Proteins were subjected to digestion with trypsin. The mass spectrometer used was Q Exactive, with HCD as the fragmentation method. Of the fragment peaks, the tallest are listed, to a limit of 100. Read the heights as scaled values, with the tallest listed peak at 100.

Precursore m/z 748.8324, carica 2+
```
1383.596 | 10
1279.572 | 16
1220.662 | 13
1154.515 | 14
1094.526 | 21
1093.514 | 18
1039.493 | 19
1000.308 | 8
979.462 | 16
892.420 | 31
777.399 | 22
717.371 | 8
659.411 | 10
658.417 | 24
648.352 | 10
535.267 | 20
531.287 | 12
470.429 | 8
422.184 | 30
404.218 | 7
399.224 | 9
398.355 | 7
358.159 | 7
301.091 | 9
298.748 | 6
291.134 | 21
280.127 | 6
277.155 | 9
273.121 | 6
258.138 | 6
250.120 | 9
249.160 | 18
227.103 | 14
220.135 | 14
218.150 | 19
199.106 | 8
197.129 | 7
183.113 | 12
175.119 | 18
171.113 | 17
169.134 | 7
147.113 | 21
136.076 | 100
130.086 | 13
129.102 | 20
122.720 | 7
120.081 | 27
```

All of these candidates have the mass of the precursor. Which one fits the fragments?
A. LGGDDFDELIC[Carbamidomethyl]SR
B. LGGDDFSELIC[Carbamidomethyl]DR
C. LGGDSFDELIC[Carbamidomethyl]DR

A: LGGDDFDELIC[Carbamidomethyl]SR. b and y ions that find a matching peak: 10 for A, 6 for B and 4 for C.

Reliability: 90%
Peaks accounted for:
* 120.081 = imm(F)
* 171.113 = b2
* 175.119 = y1
* 358.159 = internal DEL
* 422.184 = y3
* 535.267 = y4
* 648.352 = y5
* 777.399 = y6
* 892.420 = y7
* 1039.493 = y8
* 1154.515 = y9
* 1383.596 = y12